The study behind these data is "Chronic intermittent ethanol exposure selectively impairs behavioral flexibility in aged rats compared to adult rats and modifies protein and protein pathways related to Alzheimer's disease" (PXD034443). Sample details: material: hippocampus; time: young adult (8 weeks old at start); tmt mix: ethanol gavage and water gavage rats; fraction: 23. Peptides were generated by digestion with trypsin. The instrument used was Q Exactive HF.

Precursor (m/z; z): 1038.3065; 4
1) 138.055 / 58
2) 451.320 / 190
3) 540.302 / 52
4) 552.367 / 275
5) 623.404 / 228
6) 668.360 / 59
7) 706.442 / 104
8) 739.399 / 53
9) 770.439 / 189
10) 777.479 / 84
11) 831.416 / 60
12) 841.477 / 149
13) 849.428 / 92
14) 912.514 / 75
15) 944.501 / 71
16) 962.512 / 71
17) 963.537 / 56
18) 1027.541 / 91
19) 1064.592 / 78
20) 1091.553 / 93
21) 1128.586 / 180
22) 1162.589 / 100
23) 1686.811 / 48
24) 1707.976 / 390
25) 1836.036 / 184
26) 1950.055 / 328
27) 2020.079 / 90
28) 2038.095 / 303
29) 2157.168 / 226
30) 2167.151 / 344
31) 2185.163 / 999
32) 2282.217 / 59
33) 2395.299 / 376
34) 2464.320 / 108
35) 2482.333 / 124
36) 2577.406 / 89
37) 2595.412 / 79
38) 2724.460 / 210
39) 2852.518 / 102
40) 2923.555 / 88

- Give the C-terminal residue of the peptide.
  It is lysine (K).

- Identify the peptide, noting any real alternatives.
  [TMTpro]-GEEQTIEALK[TMTpro]QDSFPISLEQAVTDAAM[Oxidation]ATK[TMTpro]
Match confidence: 99%

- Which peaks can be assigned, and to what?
  451.320 -> y(1) +K[TMTpro]; 552.367 -> y(2) +T; 623.404 -> y(3) +A; 770.439 -> y(4) +M[Oxidation]; 841.477 -> y(5) +A; 912.514 -> y(6) +A; 1027.541 -> y(7) +D; 1128.586 -> y(8) +T; 849.428 -> b(5); 962.512 -> b(6) +I; 1091.553 -> b(7) +E; 1162.589 -> b(8) +A; 1707.976 -> b(10) +LK[TMTpro]; 1836.036 -> b(11) +Q; 2038.095 -> b(13) +DS; 2185.163 -> b(14) +F; 2282.217 -> b(15) +P; 2395.299 -> b(16) +I; 2482.333 -> b(17) +S; 2595.412 -> b(18) +L; 2724.460 -> b(19) +E; 2852.518 -> b(20) +Q; 2923.555 -> b(21) +A; 706.442 -> y(4)-CH4SO; 777.479 -> y(5)-CH4SO; 963.537 -> y(7)-CH4SO; 1064.592 -> y(8)-CH4SO; 831.416 -> b(5)-H2O; 944.501 -> b(6)-H2O; 2020.079 -> b(13)-H2O; 2167.151 -> b(14)-H2O; 2464.320 -> b(17)-H2O; 2577.406 -> b(18)-H2O; 2157.168 -> a(14); 540.302 -> internal PISLE; 668.360 -> internal PISLEQ

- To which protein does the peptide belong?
  Microtubule-associated protein (Map2, A0A8I6GHK9), residues 647 to 676.

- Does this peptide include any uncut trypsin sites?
  1, C-terminal to K10.